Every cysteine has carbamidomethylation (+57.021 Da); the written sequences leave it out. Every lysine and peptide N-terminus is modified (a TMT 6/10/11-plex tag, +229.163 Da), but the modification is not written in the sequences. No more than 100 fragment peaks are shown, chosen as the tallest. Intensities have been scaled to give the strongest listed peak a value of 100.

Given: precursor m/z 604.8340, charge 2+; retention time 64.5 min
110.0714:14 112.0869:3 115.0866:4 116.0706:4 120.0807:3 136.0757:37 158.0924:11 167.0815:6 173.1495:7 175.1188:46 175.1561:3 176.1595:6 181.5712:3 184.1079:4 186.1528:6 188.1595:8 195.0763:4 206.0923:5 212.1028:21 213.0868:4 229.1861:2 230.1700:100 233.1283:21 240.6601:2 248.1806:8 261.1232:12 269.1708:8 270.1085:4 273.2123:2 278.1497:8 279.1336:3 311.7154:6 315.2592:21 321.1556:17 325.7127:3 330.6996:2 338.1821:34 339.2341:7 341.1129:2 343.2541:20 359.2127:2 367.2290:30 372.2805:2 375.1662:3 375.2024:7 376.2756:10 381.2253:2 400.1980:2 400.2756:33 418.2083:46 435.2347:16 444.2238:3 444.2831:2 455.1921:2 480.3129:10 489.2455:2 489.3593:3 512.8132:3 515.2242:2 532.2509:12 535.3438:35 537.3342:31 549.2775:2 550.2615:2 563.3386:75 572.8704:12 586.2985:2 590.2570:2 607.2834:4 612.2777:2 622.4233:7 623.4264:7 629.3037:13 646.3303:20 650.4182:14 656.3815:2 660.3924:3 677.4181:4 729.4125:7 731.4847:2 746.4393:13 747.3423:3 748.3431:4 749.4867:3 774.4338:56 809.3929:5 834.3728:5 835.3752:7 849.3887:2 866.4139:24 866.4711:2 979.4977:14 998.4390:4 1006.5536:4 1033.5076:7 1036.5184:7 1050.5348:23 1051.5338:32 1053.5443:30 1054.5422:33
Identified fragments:
mz,ion
175.1188,y1 +R
338.1821,y2 +Y
435.2347,y3 +P
549.2775,y4 +N
646.3303,y5 +P
809.3929,y6 +Y
866.4139,y7 +G
343.2541,b1 +L
400.2756,b2 +G
563.3386,b3 +Y
660.3924,b4 +P
774.4338,b5 +N
158.0924,y1-NH3
321.1556,y2-NH3
418.2083,y3-NH3
532.2509,y4-NH3
629.3037,y5-NH3
849.3887,y7-NH3
315.2592,a1
372.2805,a2
535.3438,a3
746.4393,a5
184.1079,int PN-CO
212.1028,int PN
233.1283,int YP-CO
261.1232,int YP
375.1662,int YPN
112.0869,Imm-R-NH3
136.0757,Imm-Y
230.1700,tag ion
Interpretation: LGYPNPYR (confidence 0.99)
Theoretical neutral mass: 1207.6552 Da | Mass error: -1.5 ppm | Explained intensity: 59% | Backbone bonds with an ion: 7 of 7 | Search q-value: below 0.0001 | Protein match: Ferrochelatase, mitochondrial (Fech, P22315) | Organism: Mus musculus
Probably co-isolated: HIGLVYSGM(+15.99)GPDYR [z=3] - b2 480.3129, b3 537.3342, y4 550.2615, y5 607.2834, b4 650.4182, b5 749.4867

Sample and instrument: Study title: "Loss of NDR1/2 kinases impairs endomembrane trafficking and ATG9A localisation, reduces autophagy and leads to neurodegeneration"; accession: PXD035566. Source species: Mus musculus. The sample: strain: C57BL/6J background; material: hippocampus; time: postnatal day 20; extract: total proteome (phospho-enrichment flow-through), high-pH reversed-phase fraction; tmt mix: 5 control and 5 Ndr1/2 double knockout hippocampi; fraction: high-pH fraction 4. The proteins were cleaved with trypsin. Which instrument and fragmentation? Orbitrap Eclipse and HCD.